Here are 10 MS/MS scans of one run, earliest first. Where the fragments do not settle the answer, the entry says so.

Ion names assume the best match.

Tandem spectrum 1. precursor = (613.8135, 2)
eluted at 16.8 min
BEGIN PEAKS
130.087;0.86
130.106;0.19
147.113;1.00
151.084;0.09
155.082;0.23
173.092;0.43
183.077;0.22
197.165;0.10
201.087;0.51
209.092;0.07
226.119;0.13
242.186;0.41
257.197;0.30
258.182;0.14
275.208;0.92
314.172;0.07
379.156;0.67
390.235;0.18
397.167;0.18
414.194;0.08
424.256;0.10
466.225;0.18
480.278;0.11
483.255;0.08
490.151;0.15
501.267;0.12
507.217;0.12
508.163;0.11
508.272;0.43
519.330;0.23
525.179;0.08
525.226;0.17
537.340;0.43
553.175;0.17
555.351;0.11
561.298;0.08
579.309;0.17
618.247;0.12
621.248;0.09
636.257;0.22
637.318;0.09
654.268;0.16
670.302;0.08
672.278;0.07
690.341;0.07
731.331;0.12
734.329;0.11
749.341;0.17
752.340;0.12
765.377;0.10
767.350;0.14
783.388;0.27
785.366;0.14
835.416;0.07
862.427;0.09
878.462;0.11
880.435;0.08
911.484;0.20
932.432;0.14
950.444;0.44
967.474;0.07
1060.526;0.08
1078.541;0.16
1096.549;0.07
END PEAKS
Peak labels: 130.087 -> y1-NH3 | 147.113 -> y1 | 173.092 -> a2 | 183.077 -> b2-H2O | 201.087 -> b2 | 242.186 -> int(LK) | 257.197 -> y2-H2O | 258.182 -> y2-NH3 | 275.208 -> y2 | 314.172 -> b3 | 390.235 -> y3 | 424.256 -> b4-H2O | 501.267 -> y4-H2O | 508.272 -> int(LKLE[+23.9581]) | 537.340 -> b5-H2O | 555.351 -> b5 | 654.268 -> y5-H2O | 672.278 -> y5 | 690.341 -> b6-H2O | 767.350 -> y6-H2O | 785.366 -> y6
Candidate sequences:
- EALKLEEDKK, carrying an aluminium ion in place of three protons (+23.958 Da) at an undetermined site	90%
Observed mass: 1225.612 Da

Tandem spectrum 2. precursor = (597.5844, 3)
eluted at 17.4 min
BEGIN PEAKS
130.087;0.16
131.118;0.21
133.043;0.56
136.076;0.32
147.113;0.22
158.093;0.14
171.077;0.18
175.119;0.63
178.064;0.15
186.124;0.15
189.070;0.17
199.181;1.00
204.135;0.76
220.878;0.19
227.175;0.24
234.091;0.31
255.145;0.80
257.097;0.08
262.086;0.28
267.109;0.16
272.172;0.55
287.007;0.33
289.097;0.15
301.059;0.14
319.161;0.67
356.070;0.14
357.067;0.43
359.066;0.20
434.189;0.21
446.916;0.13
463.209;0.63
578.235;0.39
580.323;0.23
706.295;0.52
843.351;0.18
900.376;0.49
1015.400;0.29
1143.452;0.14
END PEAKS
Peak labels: 133.043 -> imm C(cam) | 158.093 -> y1-NH3 | 175.119 -> y1 | 199.181 -> a2 | 227.175 -> b2 | 463.209 -> y3 | 578.235 -> y4 | 706.295 -> y5 | 843.351 -> y6 | 900.376 -> y7 | 1015.400 -> y8 | 1143.452 -> y9
Candidate sequences:
- ILC[+57.0215]TC[+57.0215]QDGHQDC[+57.0215]QR	99%
Matched intensity: 42%; Backbone bonds with an ion: 9 of 13; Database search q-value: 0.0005; Observed mass: 1789.731 Da

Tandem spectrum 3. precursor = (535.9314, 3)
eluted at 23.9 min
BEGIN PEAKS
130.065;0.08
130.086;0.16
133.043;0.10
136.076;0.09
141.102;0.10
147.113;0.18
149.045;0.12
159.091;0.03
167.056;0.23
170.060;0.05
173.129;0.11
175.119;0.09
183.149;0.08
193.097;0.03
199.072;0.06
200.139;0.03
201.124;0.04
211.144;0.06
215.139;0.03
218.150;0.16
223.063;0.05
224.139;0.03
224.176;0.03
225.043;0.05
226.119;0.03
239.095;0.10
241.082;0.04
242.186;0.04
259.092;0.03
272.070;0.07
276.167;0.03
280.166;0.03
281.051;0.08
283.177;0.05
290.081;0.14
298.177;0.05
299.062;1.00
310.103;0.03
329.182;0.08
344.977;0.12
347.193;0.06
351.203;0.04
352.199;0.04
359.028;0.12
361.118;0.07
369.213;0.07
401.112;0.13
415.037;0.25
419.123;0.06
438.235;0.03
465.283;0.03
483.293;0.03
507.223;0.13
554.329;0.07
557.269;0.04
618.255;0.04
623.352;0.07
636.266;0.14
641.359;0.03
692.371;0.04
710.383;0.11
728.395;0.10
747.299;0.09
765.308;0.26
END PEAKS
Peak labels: 130.086 -> y1-NH3 | 133.043 -> imm C(cam) | 147.113 -> y1 | 200.139 -> y2-H2O | 201.124 -> y2-NH3 | 218.150 -> y2 | 280.166 -> int(PLS-H2O) | 283.177 -> b2 | 298.177 -> int(PLS) | 329.182 -> y3-H2O | 347.193 -> y3 | 361.118 -> int(C[+57.0215]EA) | 369.213 -> int(PLSA) | 401.112 -> int(EEC[+57.0215]-H2O) | 419.123 -> int(EEC[+57.0215]) | 465.283 -> b4-H2O | 483.293 -> b4 | 507.223 -> y4 | 554.329 -> b5 | 618.255 -> y5-H2O | 623.352 -> b6-H2O | 636.266 -> y5 | 641.359 -> b6 | 710.383 -> b7-H2O | 728.395 -> b7 | 747.299 -> y6-H2O | 765.308 -> y6
Candidate sequences:
- [+57.0215]-KPLSASSIEEC[+57.0215]EAK	65%
Observed mass: 1604.772 Da

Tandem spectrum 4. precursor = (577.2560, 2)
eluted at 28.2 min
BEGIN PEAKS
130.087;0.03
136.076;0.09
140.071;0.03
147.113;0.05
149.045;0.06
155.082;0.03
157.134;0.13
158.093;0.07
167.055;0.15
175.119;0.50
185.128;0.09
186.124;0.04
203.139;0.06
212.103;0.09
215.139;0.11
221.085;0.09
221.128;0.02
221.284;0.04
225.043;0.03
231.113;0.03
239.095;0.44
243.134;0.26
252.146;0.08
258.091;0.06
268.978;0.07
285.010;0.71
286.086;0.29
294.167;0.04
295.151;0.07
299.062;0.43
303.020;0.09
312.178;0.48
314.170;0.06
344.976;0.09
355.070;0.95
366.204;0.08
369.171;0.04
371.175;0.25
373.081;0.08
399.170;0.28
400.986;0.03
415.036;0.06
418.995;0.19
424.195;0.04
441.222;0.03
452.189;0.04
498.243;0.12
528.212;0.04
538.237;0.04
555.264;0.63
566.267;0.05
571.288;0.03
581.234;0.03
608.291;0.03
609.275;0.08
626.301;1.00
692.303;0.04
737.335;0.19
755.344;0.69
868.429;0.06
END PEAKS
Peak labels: 157.134 -> int(AL-CO) | 158.093 -> y1-NH3 | 175.119 -> y1 | 185.128 -> int(AL) | 215.139 -> int(LE-CO) | 243.134 -> int(LE) | 258.091 -> a3 | 286.086 -> b3 | 294.167 -> y2-H2O | 295.151 -> y2-NH3 | 312.178 -> y2 | 314.170 -> int(ALE) | 369.171 -> y7-H2O 2+ | 371.175 -> a4 | 399.170 -> b4 | 424.195 -> y3-NH3 | 441.222 -> y3 | 498.243 -> y4 | 528.212 -> b5 | 538.237 -> y5-NH3 | 555.264 -> y5 | 581.234 -> b6-H2O | 608.291 -> y6-H2O | 609.275 -> y6-NH3 | 626.301 -> y6 | 737.335 -> y7-H2O | 755.344 -> y7 | 868.429 -> y8
Candidate sequences:
- C[+39.9949]AALEAGGEHR	70%
Observed mass: 1152.497 Da

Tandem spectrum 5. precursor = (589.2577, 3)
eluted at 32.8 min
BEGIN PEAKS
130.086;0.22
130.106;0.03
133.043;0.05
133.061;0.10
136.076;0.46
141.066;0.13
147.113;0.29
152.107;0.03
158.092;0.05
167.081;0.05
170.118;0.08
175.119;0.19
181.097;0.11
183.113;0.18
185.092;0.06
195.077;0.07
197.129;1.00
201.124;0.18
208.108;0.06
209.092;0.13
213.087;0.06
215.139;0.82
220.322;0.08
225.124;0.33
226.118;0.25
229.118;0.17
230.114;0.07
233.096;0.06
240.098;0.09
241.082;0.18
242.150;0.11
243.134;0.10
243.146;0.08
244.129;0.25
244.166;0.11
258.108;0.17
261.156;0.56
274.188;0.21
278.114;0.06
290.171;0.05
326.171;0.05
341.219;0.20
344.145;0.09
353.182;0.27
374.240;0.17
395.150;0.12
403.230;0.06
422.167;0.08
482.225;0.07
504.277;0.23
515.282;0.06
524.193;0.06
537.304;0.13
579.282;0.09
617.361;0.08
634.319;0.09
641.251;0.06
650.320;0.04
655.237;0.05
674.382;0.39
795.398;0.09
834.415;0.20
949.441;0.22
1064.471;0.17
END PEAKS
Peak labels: 130.086 -> y1-NH3 | 136.076 -> imm Y | 147.113 -> y1 | 243.146 -> y2-H2O | 244.129 -> y2-NH3 | 261.156 -> y2 | 374.240 -> y3 | 395.150 -> b3 | 422.167 -> int(GSNY) | 524.193 -> b4 | 537.304 -> y4 | 634.319 -> y5-NH3 | 655.237 -> b5 | 795.398 -> y7
Candidate sequences:
- ELQEMSTQGSNYINK and an aluminium ion in place of three protons (+23.958 Da), position not fixed by the fragments	90%
Observed mass: 1764.751 Da

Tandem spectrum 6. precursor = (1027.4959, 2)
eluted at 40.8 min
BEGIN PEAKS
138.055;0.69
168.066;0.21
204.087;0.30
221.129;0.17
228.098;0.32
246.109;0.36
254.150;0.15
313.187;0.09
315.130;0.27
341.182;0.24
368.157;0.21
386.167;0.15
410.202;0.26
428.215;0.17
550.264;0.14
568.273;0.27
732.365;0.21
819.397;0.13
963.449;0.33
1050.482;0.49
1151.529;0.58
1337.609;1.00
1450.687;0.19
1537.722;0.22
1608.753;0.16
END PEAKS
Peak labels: 228.098 -> b3-H2O | 246.109 -> b3 | 341.182 -> b4-H2O | 428.215 -> b5-H2O | 732.365 -> y8 | 819.397 -> y9 | 963.449 -> y11 | 1050.482 -> y12 | 1151.529 -> y13 | 1337.609 -> y14 | 1450.687 -> y15 | 1537.722 -> y16 | 1608.753 -> y17
Candidate sequences:
- SGTLSASIWTSGSSGPGSASTR	90%
Matched intensity: 60%; Backbone bonds with an ion: 10 of 21; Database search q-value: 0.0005; Observed mass: 2052.977 Da

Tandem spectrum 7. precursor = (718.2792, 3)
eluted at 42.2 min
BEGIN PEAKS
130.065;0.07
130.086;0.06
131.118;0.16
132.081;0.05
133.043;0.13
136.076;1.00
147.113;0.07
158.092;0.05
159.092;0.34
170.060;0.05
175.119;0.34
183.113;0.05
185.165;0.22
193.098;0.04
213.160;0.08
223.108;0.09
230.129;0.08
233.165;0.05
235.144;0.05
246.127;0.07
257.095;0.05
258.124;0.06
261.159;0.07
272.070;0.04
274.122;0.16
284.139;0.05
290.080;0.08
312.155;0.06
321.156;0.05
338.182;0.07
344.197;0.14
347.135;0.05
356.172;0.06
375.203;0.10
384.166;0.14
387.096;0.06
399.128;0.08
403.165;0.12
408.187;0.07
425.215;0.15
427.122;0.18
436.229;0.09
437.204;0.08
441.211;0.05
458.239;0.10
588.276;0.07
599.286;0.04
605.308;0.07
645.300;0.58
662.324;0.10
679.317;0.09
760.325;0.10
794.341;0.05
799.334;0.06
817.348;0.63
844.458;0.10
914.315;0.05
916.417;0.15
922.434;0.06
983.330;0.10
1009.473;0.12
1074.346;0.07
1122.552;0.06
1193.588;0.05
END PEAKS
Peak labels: 133.043 -> imm C(cam) | 136.076 -> imm Y | 158.092 -> y1-NH3 | 175.119 -> y1 | 246.127 -> a2 | 274.122 -> b2 | 321.156 -> y2-NH3 | 338.182 -> y2 | 399.128 -> a3 | 408.187 -> y3-NH3 | 425.215 -> y3 | 427.122 -> b3 | 588.276 -> y4 | 645.300 -> y5 | 760.325 -> y6 | 799.334 -> y7-H2O | 817.348 -> y7 | 914.315 -> b8 | 916.417 -> y8 | 1074.346 -> b9
Candidate sequences:
- LC[+57.0215]EIGSDDC[+57.0215]YVGDGYSYR plus an aluminium ion in place of three protons (+23.958 Da), site not determined	90%
Observed mass: 2151.816 Da

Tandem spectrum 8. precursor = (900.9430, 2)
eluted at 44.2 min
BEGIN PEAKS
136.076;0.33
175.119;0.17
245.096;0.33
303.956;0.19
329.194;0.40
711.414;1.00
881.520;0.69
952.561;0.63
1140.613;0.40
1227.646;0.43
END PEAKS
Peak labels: 175.119 -> y1 | 245.096 -> int(PM[+15.9949]) | 329.194 -> y3 | 711.414 -> y7 | 881.520 -> y9 | 952.561 -> y10 | 1140.613 -> y12 | 1227.646 -> y13
Candidate sequences:
- NGPM[+15.9949]GTSGMAGLP[+15.9949]GLVGPR	25%
- NGP[+15.9949]MGTSGMAGLP[+15.9949]GLVGPR	10%
Too few site-determining ions to place the modification firmly.
Observed mass: 1799.871 Da

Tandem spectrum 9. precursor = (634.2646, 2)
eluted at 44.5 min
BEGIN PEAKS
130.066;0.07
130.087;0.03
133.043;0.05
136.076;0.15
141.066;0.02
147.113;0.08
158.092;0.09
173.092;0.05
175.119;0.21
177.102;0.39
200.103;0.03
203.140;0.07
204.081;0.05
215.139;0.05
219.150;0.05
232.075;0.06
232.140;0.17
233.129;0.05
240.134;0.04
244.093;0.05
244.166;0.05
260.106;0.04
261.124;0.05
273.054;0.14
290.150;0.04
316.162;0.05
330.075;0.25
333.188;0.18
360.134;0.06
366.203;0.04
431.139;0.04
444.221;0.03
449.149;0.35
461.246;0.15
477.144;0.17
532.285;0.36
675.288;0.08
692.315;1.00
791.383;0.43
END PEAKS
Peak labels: 133.043 -> imm C(cam) | 158.092 -> y1-NH3 | 175.119 -> y1 | 200.103 -> int(AQ) | 204.081 -> int(C[+57.0215]A-CO) | 232.075 -> int(C[+57.0215]A) | 232.140 -> y2 | 260.106 -> int(VC[+57.0215]) | 273.054 -> b2 | 316.162 -> y3-NH3 | 330.075 -> b3 | 333.188 -> y3 | 360.134 -> int(C[+57.0215]AQ) | 444.221 -> y4-NH3 | 449.149 -> a4 | 461.246 -> y4 | 477.144 -> b4 | 532.285 -> y5 | 675.288 -> y6-NH3 | 692.315 -> y6 | 791.383 -> y7
Candidate sequences:
- C[+39.9949]EGFVC[+57.0215]AQTGR	75%
Observed mass: 1266.515 Da

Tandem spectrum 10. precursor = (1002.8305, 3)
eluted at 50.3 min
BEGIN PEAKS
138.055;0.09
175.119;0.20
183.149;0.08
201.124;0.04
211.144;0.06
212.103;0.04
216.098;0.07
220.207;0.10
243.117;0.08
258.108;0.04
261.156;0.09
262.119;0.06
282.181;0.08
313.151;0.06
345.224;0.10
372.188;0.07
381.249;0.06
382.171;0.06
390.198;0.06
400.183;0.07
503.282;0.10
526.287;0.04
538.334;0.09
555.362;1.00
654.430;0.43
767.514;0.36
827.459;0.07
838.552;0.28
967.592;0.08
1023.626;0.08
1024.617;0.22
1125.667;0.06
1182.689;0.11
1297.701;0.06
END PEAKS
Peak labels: 175.119 -> y1 | 183.149 -> int(PI-CO) | 201.124 -> b2 | 211.144 -> int(PI) | 216.098 -> int(NT) | 258.108 -> int(EQ) | 262.119 -> int(NF) | 282.181 -> int(PIA) | 345.224 -> y3 | 381.249 -> int(AIVP) | 538.334 -> y5-NH3 | 555.362 -> y5 | 654.430 -> y6 | 767.514 -> y7 | 838.552 -> y8 | 967.592 -> y9 | 1024.617 -> y10 | 1125.667 -> y11 | 1182.689 -> y12 | 1297.701 -> y13
Candidate sequences:
- LSSGSVSETQNFEQNTDGTGQ[+0.9840]AIVPIAVR	90%
Matched intensity: 77%; Backbone bonds with an ion: 12 of 28; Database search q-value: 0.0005; Observed mass: 3005.470 Da

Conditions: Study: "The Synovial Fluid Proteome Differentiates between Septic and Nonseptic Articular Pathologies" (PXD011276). Sample from Equus caballus. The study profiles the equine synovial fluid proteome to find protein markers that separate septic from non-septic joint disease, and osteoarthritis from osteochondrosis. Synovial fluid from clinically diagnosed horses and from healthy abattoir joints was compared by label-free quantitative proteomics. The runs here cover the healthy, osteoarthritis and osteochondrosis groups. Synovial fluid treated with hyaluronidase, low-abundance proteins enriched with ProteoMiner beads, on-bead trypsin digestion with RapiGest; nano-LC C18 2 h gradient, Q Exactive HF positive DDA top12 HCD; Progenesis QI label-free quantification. Experimental condition: material: synovial fluid; health: healthy; collection: post mortem, abattoir; extract: ProteoMiner low-abundance protein enrichment, on-bead tryptic digest. Protease for the digest: trypsin.